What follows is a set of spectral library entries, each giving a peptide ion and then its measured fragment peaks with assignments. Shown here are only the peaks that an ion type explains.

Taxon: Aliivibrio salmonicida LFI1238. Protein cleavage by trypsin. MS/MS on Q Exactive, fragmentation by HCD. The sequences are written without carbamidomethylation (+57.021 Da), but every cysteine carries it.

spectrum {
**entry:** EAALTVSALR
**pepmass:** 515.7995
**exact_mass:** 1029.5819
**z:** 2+
Peak m/z,intensity %,assignment
72.081,6,imm(V)
74.061,3,imm(T)
84.045,4,imm(E-H2O)
86.097,100,imm(L/I)
102.055,7,a1
157.134,7,internal-AL-CO
158.092,3,y1-NH3
173.092,21,a2
173.129,7,internal-TV-CO
175.119,18,y1
183.077,10,b2-H2O
183.113,3,internal-TV-H2O
185.129,5,internal-AL
187.144,2,internal-LT-CO
197.128,3,internal-LT-H2O
201.087,22,b2
201.123,30,internal-TV
215.139,4,internal-LT
254.114,8,b3-H2O
271.176,4,y2-NH3
272.124,16,b3
288.203,13,y2
357.213,3,internal-AALT
359.240,4,y3
367.198,2,b4-H2O
371.235,3,y7-H2O++
406.753,2,y8-H2O++
446.272,25,y4
468.245,4,b5-H2O
545.341,22,y5
646.388,37,y6
759.471,9,y7
830.511,5,y8
}
Est. probability: 0.99

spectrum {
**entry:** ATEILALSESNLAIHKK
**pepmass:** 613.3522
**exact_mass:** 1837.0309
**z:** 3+
Peak m/z,intensity %,assignment
129.102,44,y1-H2O
130.086,20,y1-NH3
145.097,60,a2
147.113,38,y1
155.081,82,b2-H2O
157.134,50,internal-LA-CO
173.092,59,b2
185.128,57,internal-LA
189.087,21,internal-SE-CO
199.180,25,internal-IL-CO
203.103,19,internal-TE-CO
215.139,44,internal-EI-CO
217.082,21,internal-SE
227.175,29,internal-IL
231.098,32,internal-TE
243.134,41,internal-EI
266.161,36,internal-HK
275.208,27,y2
284.124,100,b3-H2O
298.212,34,internal-ILA
302.134,57,b3
338.207,23,internal-EIL-H2O
356.218,20,internal-EIL
412.266,73,y3
415.219,22,b4
427.255,16,internal-EILA
525.351,28,y4
563.814,41,y10++
596.388,37,y5
620.357,42,y11++
655.875,61,y12++
768.958,24,y14++
823.513,17,y7
910.546,45,y8
1039.591,27,y9
1126.622,76,y10
1239.708,26,y11
1310.744,17,y12
}
Est. probability: 0.99

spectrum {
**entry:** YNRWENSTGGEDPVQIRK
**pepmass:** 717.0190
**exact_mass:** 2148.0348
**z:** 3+
Peak m/z,intensity %,assignment
159.077,4,internal-TG
159.092,7,imm(W)
169.133,18,internal-PV-CO
187.071,6,internal-GE
197.128,9,internal-PV
216.098,4,internal-TGG
244.093,7,internal-EN
245.077,5,internal-ED
278.113,3,b2
302.098,5,internal-GED
303.214,10,y2
325.187,7,internal-PVQ
359.120,7,internal-GGED
370.742,69,y6++
416.298,11,y3
428.256,9,y7++
432.194,3,b6++
434.215,11,b3
467.198,4,b7-NH3++
521.288,3,y9++
527.327,4,y4-NH3
544.356,37,y4
549.799,8,y10++
594.371,5,internal-PVQIR
600.323,4,y11++
620.295,5,b4
643.424,15,y5
711.346,4,parent-NH3+++
721.343,3,a5
723.450,7,y6-NH3
740.477,100,y6
749.336,17,b5
855.504,19,y7
863.378,17,b6
922.415,6,a7
932.400,6,b7-H2O
950.411,11,b7
984.546,5,y8
1023.461,4,a8
1033.448,3,b8-H2O
1041.569,9,y9
1051.458,10,b8
1098.590,27,y10
1108.480,5,b9
1165.503,8,b10
1199.638,5,y11
1294.547,7,b11
1392.547,4,b12-NH3
1409.571,30,b12
}
Est. probability: 0.99

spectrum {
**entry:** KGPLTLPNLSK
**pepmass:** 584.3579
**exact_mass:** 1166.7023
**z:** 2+
Peak m/z,intensity %,assignment
84.081,100,imm(K-NH3)
86.097,69,imm(L/I)
101.108,9,a1
129.102,69,y1-H2O
130.086,13,y1-NH3
147.113,20,y1
169.097,3,b2-NH3
186.124,5,b2
216.134,6,y2-H2O
234.145,19,y2
312.191,3,internal-PLT
325.187,4,internal-LPN
347.229,3,y3
491.800,5,y9++
558.324,17,y5
575.353,3,parent-H2O++
575.849,4,parent-NH3++
610.392,7,b6
671.407,5,y6
772.455,8,y7
821.487,7,b8
885.539,3,y8
934.571,3,b9
1039.614,6,y10
}
Est. probability: 0.99

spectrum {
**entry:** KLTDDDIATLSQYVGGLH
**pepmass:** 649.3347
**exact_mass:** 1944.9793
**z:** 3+
Peak m/z,intensity %,assignment
136.076,20,imm(Y)
156.077,100,y1
185.128,3,internal-IA
187.144,15,internal-LT-CO
201.123,6,internal-LS
214.118,3,internal-VGG
215.139,7,internal-LT
216.098,23,internal-SQ
217.082,3,internal-TD
235.144,6,internal-YV-CO
242.186,5,b2
263.139,3,internal-YV
269.160,12,y2
284.160,5,internal-TLS-H2O
302.171,3,internal-TLS
326.182,13,y3
343.232,3,b3
346.088,5,internal-DDD
365.193,4,y4-H2O
379.161,7,internal-SQY
383.203,61,y4
391.197,3,internal-QYV
447.135,9,internal-TDDD
458.262,4,b4
478.238,6,b9-H2O++
482.272,39,y5
487.244,5,b9++
573.287,6,b5
645.335,39,y6
670.304,6,b6-H2O
688.314,33,b6
756.367,13,y7-NH3
773.398,11,y7
783.388,5,b7-H2O
801.398,31,b7
842.411,4,y8-H2O
843.401,3,y8-NH3
844.445,4,a8
854.423,4,b8-H2O
860.425,30,y8
872.435,24,b8
955.472,38,b9-H2O
973.483,24,b9
1068.554,3,b10-H2O
1074.561,3,y10
1086.569,4,b10
}
Est. probability: 0.99

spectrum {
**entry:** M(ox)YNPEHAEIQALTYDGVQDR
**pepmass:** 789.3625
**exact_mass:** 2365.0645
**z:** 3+
Peak m/z,intensity %,assignment
175.119,39,y1
187.144,7,internal-LT-CO
197.128,20,internal-LT-H2O
200.103,7,internal-QA
214.155,14,internal-IQ-CO
215.139,17,internal-LT
242.150,14,internal-IQ
244.093,13,internal-QD
247.108,10,b2-CH4SO
283.112,21,a2
311.106,37,b2
418.205,14,y3
425.148,18,b3
494.695,15,b8++
551.237,16,b9++
564.242,16,internal-PEHAE
574.295,100,y5
615.266,24,b10++
650.785,12,b11++
651.284,13,b11++ isotope
677.323,10,internal-PEHAEI
689.321,51,y6
852.384,57,y7
859.335,8,b7
924.386,7,b8-CH4SO
953.432,99,y8
988.383,39,b8
1048.502,7,y9-H2O
1066.516,29,y9
1101.467,30,b9
1137.553,24,y10
1229.525,9,b10
1300.561,14,b11
}
Est. probability: 0.99